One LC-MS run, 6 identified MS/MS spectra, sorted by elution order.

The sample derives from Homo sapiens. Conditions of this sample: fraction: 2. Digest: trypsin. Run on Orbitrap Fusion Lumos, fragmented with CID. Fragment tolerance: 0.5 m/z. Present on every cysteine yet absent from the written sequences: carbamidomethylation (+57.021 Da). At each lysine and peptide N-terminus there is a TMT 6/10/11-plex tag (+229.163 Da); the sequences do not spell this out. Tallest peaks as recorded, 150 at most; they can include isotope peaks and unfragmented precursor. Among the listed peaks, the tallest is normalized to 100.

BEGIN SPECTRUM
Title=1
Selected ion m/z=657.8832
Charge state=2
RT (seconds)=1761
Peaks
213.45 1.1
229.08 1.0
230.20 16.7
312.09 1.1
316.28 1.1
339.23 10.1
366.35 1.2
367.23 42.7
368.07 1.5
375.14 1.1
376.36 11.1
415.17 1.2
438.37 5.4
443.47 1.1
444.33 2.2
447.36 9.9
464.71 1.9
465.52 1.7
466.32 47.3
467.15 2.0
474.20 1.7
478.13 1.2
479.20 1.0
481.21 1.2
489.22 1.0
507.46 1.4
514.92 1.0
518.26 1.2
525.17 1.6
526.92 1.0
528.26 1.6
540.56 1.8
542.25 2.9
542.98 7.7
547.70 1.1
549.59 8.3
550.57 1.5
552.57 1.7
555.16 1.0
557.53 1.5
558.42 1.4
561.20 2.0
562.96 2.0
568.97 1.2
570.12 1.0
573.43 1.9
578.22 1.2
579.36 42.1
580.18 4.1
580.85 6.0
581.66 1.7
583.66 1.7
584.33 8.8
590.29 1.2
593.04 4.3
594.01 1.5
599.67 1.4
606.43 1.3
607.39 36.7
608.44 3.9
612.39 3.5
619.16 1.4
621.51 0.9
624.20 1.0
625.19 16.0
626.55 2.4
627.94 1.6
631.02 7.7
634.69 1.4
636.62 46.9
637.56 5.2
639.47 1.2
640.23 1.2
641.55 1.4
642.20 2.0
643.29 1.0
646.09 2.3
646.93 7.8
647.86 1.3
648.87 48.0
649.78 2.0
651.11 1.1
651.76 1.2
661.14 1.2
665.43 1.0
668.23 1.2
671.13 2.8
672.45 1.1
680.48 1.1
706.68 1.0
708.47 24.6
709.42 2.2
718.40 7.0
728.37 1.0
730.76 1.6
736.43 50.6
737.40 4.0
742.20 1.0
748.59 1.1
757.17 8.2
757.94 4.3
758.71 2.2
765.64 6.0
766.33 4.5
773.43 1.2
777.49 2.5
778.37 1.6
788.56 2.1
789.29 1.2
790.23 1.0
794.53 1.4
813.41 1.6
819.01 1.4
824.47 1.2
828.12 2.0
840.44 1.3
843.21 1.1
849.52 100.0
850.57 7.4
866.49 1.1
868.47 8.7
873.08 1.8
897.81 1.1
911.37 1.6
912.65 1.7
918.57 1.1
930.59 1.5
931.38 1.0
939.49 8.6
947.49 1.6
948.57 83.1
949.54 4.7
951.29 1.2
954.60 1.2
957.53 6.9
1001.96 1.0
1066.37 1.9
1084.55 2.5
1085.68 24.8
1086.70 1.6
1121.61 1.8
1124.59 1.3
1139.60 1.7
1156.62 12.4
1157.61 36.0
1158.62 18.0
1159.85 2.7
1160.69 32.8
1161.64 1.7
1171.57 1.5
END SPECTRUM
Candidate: HVIECAK
Estimated confidence: 99%
Close rivals: -
Mods: only the fixed ones
Error: -1.0 ppm
From protein: DNA mismatch repair protein Msh2 (MSH2, P43246)
Peak identities: 849.52 y5, 948.57 y6, 736.43 y4, 648.87 precursor-H2O++, 466.32 b2, 367.23 b1, 579.36 b3, 607.39 y3, 708.47 b4, 376.36 y1, 339.23 a1, 447.36 y2, 868.47 b5, 939.49 b6, 718.40 y4-H2O, 438.37 a2, 949.54 y6 13C, 580.18 b3 13C, 737.40 y4 13C, 608.44 y3 13C, 709.42 b4 13C, 467.15 b2 13C, 368.07 b1 13C

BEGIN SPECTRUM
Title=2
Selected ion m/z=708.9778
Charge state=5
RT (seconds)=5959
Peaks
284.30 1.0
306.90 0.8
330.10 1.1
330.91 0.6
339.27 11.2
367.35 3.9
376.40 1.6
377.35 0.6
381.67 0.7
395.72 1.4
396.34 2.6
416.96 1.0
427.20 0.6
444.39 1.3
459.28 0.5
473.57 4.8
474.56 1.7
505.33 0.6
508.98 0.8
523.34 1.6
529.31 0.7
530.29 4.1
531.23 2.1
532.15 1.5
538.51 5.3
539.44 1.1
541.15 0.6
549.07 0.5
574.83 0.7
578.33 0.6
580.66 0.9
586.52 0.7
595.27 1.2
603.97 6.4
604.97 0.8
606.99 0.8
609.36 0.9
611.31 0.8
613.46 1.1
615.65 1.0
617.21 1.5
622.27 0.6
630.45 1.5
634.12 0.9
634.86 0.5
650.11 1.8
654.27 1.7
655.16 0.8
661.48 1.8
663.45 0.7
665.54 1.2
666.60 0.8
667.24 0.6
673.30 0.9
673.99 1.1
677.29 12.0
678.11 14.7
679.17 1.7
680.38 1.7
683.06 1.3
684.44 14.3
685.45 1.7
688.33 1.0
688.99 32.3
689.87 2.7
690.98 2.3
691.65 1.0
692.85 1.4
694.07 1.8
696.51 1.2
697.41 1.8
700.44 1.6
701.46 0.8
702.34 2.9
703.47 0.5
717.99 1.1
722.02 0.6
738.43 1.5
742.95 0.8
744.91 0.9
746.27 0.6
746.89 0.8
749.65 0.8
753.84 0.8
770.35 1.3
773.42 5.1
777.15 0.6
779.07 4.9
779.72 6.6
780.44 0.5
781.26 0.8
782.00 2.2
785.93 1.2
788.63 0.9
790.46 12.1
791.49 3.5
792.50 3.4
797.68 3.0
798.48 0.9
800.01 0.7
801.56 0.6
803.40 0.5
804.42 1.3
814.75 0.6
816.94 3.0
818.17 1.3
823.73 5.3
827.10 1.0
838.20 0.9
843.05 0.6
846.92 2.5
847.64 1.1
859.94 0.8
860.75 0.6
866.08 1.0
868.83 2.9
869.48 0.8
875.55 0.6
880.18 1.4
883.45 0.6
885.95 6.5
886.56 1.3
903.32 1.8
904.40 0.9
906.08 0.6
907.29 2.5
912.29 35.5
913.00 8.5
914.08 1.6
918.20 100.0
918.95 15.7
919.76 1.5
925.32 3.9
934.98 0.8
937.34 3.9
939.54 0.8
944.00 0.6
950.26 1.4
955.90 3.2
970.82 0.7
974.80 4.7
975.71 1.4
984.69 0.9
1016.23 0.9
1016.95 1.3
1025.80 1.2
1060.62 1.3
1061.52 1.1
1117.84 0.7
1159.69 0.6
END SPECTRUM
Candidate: DGQM[Oxidation]LPGEDEPLHALVTANTMENVKK
Estimated confidence: 99%
Close rivals: -
Mods: oxidation on M4
Error: -1.3 ppm
From protein: Splicing factor 1 (SF1, Q15637)
Peak identities: 918.20 y21+++, 790.46 b5, 677.29 b4, 339.27 b4++, 603.97 y6++, 538.51 y5++, 773.42 b5-NH3, 974.80 b16++, 530.29 b3, 367.35 y2++, 791.49 b5 13C, 797.68 y10++

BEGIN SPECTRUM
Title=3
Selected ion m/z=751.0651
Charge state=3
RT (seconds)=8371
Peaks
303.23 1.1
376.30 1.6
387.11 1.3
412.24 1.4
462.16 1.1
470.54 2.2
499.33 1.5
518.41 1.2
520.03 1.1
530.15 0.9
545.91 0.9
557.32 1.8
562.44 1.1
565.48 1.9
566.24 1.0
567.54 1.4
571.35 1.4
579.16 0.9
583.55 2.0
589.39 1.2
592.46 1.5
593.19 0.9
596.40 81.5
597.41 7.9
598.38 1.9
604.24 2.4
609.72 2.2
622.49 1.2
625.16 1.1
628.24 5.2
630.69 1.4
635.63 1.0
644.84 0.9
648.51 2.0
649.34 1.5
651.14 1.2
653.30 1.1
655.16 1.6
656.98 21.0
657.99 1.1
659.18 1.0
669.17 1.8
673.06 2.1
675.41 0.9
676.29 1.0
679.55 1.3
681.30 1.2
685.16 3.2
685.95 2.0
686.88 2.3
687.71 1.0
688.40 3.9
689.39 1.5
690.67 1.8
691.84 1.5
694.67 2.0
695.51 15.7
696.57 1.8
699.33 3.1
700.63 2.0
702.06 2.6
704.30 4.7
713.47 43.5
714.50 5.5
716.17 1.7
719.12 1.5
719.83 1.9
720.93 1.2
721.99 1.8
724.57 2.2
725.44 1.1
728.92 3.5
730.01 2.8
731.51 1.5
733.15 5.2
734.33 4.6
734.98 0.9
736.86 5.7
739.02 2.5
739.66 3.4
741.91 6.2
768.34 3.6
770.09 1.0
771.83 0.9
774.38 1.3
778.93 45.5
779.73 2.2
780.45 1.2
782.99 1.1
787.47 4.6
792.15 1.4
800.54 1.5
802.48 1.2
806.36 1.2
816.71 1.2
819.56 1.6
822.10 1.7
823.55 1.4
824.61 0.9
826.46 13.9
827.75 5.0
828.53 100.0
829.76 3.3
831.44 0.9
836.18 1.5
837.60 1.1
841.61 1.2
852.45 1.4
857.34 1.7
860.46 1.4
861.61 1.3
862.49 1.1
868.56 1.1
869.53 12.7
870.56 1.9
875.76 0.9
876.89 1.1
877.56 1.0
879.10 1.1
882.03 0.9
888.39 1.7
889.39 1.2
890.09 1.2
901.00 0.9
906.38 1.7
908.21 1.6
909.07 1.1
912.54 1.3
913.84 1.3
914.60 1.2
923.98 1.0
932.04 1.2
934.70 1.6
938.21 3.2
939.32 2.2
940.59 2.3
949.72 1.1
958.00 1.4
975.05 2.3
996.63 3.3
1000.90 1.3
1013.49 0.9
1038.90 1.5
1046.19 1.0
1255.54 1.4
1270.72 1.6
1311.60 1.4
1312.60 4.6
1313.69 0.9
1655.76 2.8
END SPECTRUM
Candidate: YFDLTPSMAGIMVPPVQR
Estimated confidence: 99%
Close rivals: -
Mods: only the fixed ones
Error: -0.4 ppm
From protein: Neurobeachin-like protein 2 (NBEAL2, Q6ZNJ1)
Peak identities: 828.53 b13++, 596.40 y5, 778.93 b12++, 713.47 b11++, 656.98 b10++, 695.51 y6, 826.46 y7, 869.53 b5, 597.41 y5 13C, 1312.60 b10, 768.34 b4, 996.63 y9, 1655.76 b13, 975.05 b16++, 470.54 y8++, 870.56 b5 13C, 696.57 y6 13C, 1313.69 b10 13C

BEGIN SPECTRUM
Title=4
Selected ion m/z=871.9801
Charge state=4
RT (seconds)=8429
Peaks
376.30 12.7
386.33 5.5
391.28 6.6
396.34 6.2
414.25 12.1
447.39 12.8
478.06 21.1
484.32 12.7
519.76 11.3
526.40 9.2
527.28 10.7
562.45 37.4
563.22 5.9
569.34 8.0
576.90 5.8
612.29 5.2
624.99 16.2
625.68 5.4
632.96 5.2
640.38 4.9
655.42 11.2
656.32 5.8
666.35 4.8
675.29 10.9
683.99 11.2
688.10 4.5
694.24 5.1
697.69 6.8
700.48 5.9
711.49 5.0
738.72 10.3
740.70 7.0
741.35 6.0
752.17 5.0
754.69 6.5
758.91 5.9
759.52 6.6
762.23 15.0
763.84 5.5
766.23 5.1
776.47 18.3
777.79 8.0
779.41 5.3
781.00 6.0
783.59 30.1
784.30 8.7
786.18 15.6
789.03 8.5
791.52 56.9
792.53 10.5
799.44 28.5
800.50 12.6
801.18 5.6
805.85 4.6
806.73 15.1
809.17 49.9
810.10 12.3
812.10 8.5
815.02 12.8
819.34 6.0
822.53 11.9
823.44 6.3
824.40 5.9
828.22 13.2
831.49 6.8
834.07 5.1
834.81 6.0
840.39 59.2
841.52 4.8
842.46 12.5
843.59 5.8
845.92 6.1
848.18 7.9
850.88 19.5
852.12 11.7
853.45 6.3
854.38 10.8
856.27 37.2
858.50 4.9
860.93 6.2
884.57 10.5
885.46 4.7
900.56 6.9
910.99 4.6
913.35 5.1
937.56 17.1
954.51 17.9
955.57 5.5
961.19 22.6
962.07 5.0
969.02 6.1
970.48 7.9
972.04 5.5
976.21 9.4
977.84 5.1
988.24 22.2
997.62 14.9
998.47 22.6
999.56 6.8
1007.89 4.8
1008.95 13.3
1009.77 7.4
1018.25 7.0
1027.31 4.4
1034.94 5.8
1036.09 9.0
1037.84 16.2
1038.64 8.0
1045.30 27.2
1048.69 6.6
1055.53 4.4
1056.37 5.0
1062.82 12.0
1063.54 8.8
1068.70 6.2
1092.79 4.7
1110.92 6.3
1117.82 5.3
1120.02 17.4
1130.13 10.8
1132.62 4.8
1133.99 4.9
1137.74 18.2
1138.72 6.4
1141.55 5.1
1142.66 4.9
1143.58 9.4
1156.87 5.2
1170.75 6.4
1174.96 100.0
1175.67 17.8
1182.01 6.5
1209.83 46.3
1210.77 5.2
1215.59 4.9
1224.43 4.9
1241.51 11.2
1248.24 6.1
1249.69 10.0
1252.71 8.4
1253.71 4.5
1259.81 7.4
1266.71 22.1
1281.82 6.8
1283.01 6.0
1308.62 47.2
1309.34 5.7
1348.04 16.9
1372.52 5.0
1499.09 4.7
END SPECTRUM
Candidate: ALLQSGAPAVPQLLHM[Oxidation]PDFEGLYPVHLAVR
Estimated confidence: 90%
Close rivals: -
Mods: oxidation on M16
Error: +0.3 ppm
From protein: Nuclear factor NF-kappa-B p100 subunit (NFKB2, Q00653)
Peak identities: 1174.96 y20++, 840.39 y22+++, 791.52 y7, 1308.62 y23++, 1209.83 b21++, 783.59 y20+++, 799.44 b6, 478.06 y8++, 1137.74 b10, 954.51 y8, 1348.04 b23++, 800.50 b6 13C, 414.25 b2, 655.42 b4, 527.28 b3, 792.53 y7 13C, 1138.72 b10 13C, 656.32 b4 13C, 386.33 a2, 955.57 y8 13C

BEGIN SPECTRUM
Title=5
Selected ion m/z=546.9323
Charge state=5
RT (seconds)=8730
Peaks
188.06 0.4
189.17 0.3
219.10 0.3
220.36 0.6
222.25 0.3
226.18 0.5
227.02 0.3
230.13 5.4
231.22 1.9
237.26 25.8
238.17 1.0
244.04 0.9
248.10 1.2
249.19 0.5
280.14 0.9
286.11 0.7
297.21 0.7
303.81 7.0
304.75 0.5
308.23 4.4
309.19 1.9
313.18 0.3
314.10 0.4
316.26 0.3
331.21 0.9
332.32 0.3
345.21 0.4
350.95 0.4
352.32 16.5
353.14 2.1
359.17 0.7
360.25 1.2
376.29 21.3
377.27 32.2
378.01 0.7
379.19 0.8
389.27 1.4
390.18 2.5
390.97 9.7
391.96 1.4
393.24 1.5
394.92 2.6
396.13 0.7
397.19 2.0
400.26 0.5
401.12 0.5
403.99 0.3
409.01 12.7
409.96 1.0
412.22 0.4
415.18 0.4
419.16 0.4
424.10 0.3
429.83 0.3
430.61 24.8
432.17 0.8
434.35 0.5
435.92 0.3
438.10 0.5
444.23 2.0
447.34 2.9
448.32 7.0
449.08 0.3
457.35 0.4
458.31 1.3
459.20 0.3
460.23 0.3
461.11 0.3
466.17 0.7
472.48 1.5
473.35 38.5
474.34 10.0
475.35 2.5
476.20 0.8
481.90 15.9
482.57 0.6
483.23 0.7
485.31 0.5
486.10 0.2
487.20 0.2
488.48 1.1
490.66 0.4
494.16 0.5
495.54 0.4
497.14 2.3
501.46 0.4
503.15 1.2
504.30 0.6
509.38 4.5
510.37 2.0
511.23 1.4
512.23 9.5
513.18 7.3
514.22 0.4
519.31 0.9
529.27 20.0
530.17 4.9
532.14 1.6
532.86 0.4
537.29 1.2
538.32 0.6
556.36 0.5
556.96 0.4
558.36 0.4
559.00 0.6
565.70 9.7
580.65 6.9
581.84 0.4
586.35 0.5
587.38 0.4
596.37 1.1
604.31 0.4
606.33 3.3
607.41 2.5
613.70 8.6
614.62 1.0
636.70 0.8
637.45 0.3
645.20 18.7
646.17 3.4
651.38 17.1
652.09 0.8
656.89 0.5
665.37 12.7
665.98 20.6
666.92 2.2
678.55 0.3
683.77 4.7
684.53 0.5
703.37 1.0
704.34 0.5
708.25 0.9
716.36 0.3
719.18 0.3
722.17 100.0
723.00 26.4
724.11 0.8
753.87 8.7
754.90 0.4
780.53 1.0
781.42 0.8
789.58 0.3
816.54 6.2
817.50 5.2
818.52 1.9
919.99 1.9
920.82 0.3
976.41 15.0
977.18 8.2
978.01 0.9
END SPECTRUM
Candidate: RPLEATFDLGIPQAVLPPLPK
Estimated confidence: 99%
Close rivals: -
Mods: only the fixed ones
Error: +0.1 ppm
From protein: Muscleblind-like protein 1 (MBNL1, Q9NR56)
Peak identities: 722.17 b11++, 473.35 y2, 237.26 y2++, 376.29 y1, 645.20 y10++, 976.41 b16++, 665.37 b10++ or y4-H2O, 474.34 y2 13C, 390.97 y5++, 447.34 y6++, 497.14 y7++

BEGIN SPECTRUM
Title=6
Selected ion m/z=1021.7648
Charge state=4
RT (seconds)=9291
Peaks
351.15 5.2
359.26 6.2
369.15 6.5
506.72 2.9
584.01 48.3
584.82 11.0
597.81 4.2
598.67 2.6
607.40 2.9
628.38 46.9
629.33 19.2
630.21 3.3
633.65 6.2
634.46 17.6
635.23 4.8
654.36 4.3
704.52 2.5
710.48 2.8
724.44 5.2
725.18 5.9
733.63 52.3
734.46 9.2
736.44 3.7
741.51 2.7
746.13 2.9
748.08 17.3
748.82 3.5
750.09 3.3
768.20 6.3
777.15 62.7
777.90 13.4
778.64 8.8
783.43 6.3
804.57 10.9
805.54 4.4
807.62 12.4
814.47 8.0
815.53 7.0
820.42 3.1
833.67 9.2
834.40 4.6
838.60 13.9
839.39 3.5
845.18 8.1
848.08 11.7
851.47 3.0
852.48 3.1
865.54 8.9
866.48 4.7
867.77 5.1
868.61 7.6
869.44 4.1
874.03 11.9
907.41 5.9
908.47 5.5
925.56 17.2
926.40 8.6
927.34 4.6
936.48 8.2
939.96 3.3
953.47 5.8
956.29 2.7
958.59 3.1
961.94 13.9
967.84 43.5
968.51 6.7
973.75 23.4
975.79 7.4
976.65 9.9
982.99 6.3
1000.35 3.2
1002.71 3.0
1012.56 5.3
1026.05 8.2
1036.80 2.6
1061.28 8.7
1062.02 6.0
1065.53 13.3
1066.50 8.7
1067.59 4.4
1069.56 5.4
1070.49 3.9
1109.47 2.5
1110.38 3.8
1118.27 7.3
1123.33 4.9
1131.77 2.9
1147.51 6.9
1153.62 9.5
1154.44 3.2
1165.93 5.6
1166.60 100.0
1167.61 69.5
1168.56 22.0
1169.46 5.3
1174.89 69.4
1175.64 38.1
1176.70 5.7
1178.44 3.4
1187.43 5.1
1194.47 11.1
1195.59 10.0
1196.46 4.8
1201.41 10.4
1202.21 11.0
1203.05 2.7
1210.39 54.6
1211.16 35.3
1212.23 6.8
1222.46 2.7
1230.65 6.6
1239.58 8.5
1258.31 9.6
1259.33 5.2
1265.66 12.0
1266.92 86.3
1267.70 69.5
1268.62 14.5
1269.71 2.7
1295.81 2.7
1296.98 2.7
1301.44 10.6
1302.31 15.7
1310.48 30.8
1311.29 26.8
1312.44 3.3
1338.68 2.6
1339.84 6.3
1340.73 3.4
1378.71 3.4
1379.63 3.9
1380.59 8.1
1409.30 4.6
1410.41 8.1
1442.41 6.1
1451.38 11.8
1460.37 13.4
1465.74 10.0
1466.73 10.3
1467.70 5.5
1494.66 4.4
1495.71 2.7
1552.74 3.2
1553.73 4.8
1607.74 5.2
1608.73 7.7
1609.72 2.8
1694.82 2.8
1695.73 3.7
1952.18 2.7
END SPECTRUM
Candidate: TLYEEAEEANDLSQQVANLAISPTTPGPTWPGDALR
Estimated confidence: 99%
Close rivals: -
Mods: only the fixed ones
Error: +0.6 ppm
From protein: Neurochondrin (NCDN, Q9UBB6)
Peak identities: 1166.60 y11, 1266.92 b21++, 1167.61 y11 13C, 1174.89 b19++, 777.15 y15++, 1210.39 b20++, 733.63 y14++, 584.01 y11++, 628.38 y6, 1310.48 b22++, 973.75 y19-H2O++, 629.33 y6 13C, 634.46 y12++, 748.08 b11++, 925.56 y18++, 1065.53 b7, 1265.66 b9, 848.08 b13++, 1194.47 b8, 804.57 b12++, 1301.44 b22-H2O++, 1201.41 b20-H2O++, 1466.73 a11, 1465.74 y14, 833.67 y16++, 865.54 b5, 1061.28 b17++, 1066.50 b7 13C, 1239.58 y24++, 936.48 b6, 1410.41 y27++, 814.47 y7, 359.26 y3, 1069.56 y10, 1012.56 y9, 1607.74 b12, 866.48 b5 13C, 1494.66 b11, 1379.63 b10, 1070.49 y10 13C, 736.44 b4, 1695.73 b13 13C, 1552.74 y15, 1131.77 y22++, 607.40 b3, 1694.82 b13, 1295.81 y25++, 1495.71 b11 13C